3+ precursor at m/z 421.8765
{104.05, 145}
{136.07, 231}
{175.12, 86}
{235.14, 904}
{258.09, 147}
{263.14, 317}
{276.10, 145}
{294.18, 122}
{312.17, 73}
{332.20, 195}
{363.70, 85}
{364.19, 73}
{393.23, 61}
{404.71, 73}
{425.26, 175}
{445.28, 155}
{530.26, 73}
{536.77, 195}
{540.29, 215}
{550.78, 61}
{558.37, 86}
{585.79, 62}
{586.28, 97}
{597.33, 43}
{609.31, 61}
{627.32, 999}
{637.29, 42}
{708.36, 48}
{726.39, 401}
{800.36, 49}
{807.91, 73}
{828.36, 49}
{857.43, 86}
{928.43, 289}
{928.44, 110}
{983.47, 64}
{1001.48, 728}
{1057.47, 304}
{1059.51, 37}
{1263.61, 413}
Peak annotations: 104.05 [imm(M)] | 136.07 [imm(Y)] | 235.14 [a2] | 258.09 [internal GSM-H2O] | 263.14 [b2] | 276.10 [internal GSM] | 312.17 [y2] | 363.70 [y6^2] | 425.26 [y3] | 540.29 [y4] | 550.78 [y10^2] | 609.31 [y5-H2O] | 627.32 [y5] | 637.29 [b6] | 708.36 [y6-H2O] | 726.39 [y6] | 857.43 [y7] | 983.47 [y9-H2O] | 1001.48 [y9] | 1263.61 [prec]
Matches:
#1 YVGSMVSDIHR: 99%
PTMs: none; Chemical formula: C54H86N16O17S; Calculated mass: 1262.6078 Da; Error: -0.1 ppm; Matched intensity: 71%; Organism: Dicentrarchus labrax; Neutral mass: 1262.608 Da; Order taken from the database: G3-S4, H10-R11

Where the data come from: In terms of species, the sample is from Dicentrarchus labrax. Experimental condition: run type: pooled QC. Digest: trypsin. For these measurements the instrument was TripleTOF 5600.